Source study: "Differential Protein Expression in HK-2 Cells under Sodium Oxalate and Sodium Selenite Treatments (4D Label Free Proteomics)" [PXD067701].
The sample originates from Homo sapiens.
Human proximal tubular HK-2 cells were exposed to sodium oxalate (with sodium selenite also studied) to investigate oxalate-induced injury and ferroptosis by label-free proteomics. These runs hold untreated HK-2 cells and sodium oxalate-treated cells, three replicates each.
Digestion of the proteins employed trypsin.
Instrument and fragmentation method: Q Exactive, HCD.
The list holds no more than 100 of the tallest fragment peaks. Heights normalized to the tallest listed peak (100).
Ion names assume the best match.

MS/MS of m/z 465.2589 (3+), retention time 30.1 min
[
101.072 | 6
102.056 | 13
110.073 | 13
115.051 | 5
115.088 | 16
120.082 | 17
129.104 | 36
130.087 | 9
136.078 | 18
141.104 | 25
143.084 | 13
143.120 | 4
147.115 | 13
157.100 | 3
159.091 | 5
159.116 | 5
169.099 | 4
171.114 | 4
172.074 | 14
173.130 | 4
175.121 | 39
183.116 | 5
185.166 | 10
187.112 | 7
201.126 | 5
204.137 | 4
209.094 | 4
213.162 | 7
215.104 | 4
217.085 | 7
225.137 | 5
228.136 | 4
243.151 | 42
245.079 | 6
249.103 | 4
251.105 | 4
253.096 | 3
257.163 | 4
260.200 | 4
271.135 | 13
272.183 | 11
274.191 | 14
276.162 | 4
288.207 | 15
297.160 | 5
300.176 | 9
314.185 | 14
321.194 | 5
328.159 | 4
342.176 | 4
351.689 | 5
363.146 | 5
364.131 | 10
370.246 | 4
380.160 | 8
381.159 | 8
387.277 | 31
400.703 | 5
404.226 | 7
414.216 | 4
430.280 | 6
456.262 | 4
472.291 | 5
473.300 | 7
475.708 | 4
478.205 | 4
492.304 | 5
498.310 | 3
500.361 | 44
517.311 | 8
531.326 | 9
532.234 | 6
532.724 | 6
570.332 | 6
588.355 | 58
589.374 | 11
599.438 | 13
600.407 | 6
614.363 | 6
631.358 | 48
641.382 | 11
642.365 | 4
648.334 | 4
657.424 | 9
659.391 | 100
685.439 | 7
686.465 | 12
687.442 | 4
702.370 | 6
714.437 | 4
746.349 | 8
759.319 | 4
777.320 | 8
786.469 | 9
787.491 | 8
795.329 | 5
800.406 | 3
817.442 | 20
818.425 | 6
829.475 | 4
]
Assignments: y1+ = 175.121; y2+ = 288.207; y3+ = 387.277; y4+ = 500.361; y5+ = 599.438; y6+ = 686.465; b3+ = 381.159; b4+ = 478.205; b7+ = 795.329; y3-NH3+ = 370.246; y9-H2O++ = 498.310; b2-NH3+ = 249.103; b3-H2O+ = 363.146; b3-NH3+ = 364.131; b7-H2O+ = 777.320; a1+ = 101.072; E immonium = 102.056; H immonium = 110.073
Leading candidate: QHDPETSVLVLR
ID confidence: 0.99
Modified residues: none; Mass error: +13.4 ppm; Bond coverage: 8 of 11; Protein: Neutral alpha-glucosidase AB (GANAB, Q14697); Observed mass: 1392.755 Da; Residues the ladder does not order: Q1-D3, E5-T6